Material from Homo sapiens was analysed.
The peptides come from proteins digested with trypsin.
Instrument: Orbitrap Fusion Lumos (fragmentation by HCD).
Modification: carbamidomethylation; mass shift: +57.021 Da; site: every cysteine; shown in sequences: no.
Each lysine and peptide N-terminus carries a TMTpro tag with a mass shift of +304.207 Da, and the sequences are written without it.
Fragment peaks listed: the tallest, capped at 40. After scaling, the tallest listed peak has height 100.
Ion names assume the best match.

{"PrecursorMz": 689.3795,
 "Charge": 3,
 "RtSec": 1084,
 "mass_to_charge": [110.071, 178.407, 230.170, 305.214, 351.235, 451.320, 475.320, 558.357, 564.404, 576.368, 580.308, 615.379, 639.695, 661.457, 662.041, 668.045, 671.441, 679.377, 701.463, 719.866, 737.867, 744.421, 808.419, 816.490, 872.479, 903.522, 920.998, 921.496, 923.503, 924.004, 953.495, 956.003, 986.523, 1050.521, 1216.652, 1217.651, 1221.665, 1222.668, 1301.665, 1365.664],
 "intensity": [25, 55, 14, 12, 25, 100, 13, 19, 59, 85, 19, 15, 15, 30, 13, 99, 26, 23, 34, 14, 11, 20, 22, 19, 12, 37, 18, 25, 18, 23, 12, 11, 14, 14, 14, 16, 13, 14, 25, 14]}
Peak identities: [(451.320, "y1"), (564.404, "y2"), (701.463, "y3"), (351.235, "y3++"), (816.490, "y4"), (903.522, "y5"), (580.308, "b2"), (679.377, "b3"), (808.419, "b4"), (1050.521, "b6"), (1365.664, "b9"), (615.379, "b3-CH4SO"), (744.421, "b4-CH4SO"), (872.479, "b5-CH4SO"), (986.523, "b6-CH4SO"), (1301.665, "b9-CH4SO"), (668.045, "parent-CH4SO+++"), (110.071, "H immonium"), (305.214, "whole tag")]
Best match: M(ox)QVEQNLSDHIK - very strong, 99%
Molecular formula: C76[13C]14H150N20[15N]4O28S
Error: +2.1 ppm
Backbone bonds with an ion: 9 of 11
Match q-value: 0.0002
Species: Homo sapiens
Residues whose order the peaks leave open: M1-Q2, Q5-N6